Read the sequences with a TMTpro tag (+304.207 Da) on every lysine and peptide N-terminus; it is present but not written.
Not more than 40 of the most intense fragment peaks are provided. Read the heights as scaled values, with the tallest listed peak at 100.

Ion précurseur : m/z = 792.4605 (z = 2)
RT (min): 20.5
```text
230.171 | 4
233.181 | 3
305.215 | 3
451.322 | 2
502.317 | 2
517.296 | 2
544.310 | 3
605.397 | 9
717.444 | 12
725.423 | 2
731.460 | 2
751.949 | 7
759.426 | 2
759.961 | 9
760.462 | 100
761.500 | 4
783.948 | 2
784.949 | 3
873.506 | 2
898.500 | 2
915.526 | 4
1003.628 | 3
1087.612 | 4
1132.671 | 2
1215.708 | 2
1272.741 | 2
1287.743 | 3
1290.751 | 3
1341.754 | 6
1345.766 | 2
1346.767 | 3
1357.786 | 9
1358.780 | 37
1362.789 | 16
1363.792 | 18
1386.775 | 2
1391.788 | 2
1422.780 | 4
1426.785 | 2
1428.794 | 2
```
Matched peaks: prec-CH4SO^2 = 760.46; y3 = 605.40; b5-CH4SO = 915.53; y4 = 761.50; whole tag = 305.22; y6 = 1003.63; y1 = 451.32; y7 = 1132.67; b4-CH4SO = 759.43; y6^2 = 502.32; b2-CH4SO = 517.30; prec-NH3^2 = 783.95
Candidate: M[+15.9949]ELERPGK
Est. probability: 90%
Mods: oxidation on M1 | Molecular formula: C56[13C]14H120N14[15N]4O20S | Monoisotopic mass: 1582.8998 Da | Intensity explained: 45% | Bond coverage: 5 of 7 | Measured neutral mass: 1582.906 Da

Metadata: Sample from Mus musculus. Liver fractions run on short gels, in-gel trypsin digestion, TMT 18-plex labelling, pooled, basic pH reverse-phase offline fractionation, nano C18 acidic LC-MS/MS (90 min) in data-dependent HCD mode. Conditions of this sample: run type: fraction series; material: liver; fraction: 40. Proteolysis was carried out with trypsin. Fragmentation: HCD; instrument: Orbitrap Exploris 480.